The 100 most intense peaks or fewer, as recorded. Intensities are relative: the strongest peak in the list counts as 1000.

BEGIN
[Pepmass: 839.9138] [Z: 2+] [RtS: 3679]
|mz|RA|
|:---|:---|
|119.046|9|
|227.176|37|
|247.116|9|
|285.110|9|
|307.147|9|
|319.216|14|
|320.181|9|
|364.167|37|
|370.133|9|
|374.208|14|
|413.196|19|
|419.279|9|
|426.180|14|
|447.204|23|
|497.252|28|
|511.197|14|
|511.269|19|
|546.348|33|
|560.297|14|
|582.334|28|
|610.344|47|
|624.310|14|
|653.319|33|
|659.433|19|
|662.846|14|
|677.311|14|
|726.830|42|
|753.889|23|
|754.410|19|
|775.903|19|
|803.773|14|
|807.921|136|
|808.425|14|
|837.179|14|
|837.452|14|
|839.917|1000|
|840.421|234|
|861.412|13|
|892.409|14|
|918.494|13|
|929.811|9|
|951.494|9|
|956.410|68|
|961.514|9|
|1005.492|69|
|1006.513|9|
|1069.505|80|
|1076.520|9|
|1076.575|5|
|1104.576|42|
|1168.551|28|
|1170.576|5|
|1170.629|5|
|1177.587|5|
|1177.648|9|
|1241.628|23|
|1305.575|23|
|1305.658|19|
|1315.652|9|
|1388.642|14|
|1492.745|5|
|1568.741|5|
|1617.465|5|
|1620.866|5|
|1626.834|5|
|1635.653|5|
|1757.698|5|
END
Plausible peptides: {"LIM(ox)HVINSMLM(ox)GC(cam)K": 0.85, "LIM(ox)HVINSM(ox)LMGC(cam)K": 0.15}
The site of the modification is ambiguous.
Formula: C70H123N19O20S4 | Calculated monoisotopic mass: 1677.8075 Da | Error: +3.3 ppm | Backbone bonds with an ion: 9 of 13 | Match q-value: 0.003
Fragment assignments for the leading candidate: 227.176 [b2], 307.147 [y2], 364.167 [y3], 374.208 [b3], 447.204 [y4-CH4SO], 511.197 [y4], 511.269 [b4], 610.344 [b5], 653.319 [y11^2], 726.830 [y12^2], 807.921 [precursor-CH4SO^2], 808.425 [precursor-CH4SO^2 M+1], 837.452 [b7], 839.917 [precursor^2], 840.421 [precursor^2 M+1], 892.409 [y8-CH4SO], 956.410 [y8], 1005.492 [y9-CH4SO], 1069.505 [y9], 1168.551 [y10], 1315.652 [b11]

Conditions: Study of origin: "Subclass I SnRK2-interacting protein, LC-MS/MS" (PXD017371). The sample is from Arabidopsis thaliana. Conditions of this sample: material: seedlings, GFP immunoprecipitate; extract: anti-GFP co-immunoprecipitation. Proteolysis: trypsin. Data acquired on TripleTOF 5600.